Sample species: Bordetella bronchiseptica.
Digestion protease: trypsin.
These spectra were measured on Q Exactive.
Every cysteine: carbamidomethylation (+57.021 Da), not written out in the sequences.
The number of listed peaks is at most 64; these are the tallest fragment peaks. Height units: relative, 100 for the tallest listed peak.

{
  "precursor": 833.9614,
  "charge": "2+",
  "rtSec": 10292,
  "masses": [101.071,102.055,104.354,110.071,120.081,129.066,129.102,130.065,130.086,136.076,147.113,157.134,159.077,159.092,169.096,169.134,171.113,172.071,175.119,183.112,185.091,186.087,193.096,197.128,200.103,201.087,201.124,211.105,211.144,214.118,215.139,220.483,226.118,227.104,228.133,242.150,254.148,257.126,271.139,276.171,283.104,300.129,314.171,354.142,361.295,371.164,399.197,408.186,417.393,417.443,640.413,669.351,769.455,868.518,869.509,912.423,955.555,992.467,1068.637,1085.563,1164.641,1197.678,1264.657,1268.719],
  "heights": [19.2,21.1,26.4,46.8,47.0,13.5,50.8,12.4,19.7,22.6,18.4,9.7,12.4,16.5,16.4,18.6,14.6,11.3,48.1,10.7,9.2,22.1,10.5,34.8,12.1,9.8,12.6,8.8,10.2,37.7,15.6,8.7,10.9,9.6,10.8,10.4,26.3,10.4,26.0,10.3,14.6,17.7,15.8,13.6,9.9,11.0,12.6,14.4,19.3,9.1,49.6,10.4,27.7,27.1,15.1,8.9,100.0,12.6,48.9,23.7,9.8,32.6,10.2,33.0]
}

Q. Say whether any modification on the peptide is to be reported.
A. No modification to report.

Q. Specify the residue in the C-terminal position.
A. R (arginine).

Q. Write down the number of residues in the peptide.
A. Residues: 16.

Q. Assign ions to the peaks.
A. 955.555 y9; 640.413 y6; 1068.637 y10; 175.119 y1; 214.118 b2; 1268.719 y12; 1197.678 y11; 769.455 y7; 868.518 y8; 271.139 b3; 102.055 immonium E; 101.071 immonium Q; 300.129 internal NGQ; 314.171 internal AEI; 399.197 b4; 371.164 internal NGQA; 257.126 internal GQA

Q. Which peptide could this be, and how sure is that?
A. VNGQAEISVEPALLAR (0.99)